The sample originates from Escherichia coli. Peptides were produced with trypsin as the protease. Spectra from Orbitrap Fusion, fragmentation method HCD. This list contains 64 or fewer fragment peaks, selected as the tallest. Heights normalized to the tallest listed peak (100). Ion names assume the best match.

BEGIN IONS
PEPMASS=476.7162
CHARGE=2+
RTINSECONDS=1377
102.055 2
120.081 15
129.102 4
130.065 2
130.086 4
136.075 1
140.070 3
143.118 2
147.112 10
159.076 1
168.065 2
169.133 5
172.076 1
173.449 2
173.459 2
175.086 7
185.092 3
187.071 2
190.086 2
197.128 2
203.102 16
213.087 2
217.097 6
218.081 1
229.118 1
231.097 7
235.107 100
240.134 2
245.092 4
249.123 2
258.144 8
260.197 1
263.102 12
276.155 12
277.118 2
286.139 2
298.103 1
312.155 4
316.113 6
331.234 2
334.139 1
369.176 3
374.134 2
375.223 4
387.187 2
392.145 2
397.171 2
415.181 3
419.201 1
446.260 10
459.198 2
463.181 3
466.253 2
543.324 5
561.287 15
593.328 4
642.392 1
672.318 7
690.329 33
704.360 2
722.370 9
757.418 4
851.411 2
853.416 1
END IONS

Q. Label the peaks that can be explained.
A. y1 +K at 147.112, y2 +E at 276.155, y3 +V at 375.223, y4 +A at 446.260, y5 +D at 561.287, y6 +E at 690.329, y7++ +F at 419.201, b2 +DF at 263.102, b3 +E at 392.145, y1-H2O at 129.102, y1-NH3 at 130.086, y2-H2O at 258.144, y6-H2O at 672.318, b2-H2O at 245.092, b3-H2O at 374.134, a2 at 235.107, internal DA-CO at 159.076, internal DA at 187.071, internal VE at 229.118, internal FE-CO at 249.123, internal FE at 277.118, internal DAV at 286.139, internal EDA-H2O at 298.103, internal EDA at 316.113, internal EDAV at 415.181, internal FEDA at 463.181, imm(E) at 102.055, imm(F) at 120.081

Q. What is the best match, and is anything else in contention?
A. DFEDAVEK
Confidence: very high

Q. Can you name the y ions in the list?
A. y1, y2, y3, y4, y5, y6 and y7.

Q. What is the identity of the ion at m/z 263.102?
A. What appears at m/z 263.102 is b2, namely the first 2 residues (DF), charge 1+.

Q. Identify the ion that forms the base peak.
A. The peak at m/z 235.107 is a2: the first 2 residues (DF), charge 1+, minus CO.